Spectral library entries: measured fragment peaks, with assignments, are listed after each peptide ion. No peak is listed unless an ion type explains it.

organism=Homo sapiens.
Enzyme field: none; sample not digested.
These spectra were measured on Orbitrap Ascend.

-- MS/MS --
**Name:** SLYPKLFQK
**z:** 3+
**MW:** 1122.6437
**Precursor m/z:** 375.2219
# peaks
	120.0808;78 = F immonium
	130.0863;11 = y1-NH3
	136.0758;56 = Y immonium
	173.1285;81 = a2
	201.1232;9 = b2
	462.2717;11 = y7(2+)
	535.3239;12 = y4
	663.4200;26 = y5
	760.4720;100 = y6
Estimated probability: 99%

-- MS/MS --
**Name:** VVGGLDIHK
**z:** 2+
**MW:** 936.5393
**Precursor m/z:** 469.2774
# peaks
	129.1023;30 = y1-H2O
	130.0863;10 = y1-NH3
	147.1132;14 = y1
	171.1494;38 = a2
	199.1443;12 = b2
	284.1719;11 = y2
	721.3950;10 = y7-H2O
	739.4112;100 = y7
	838.4841;87 = y8
Estimated probability: 99%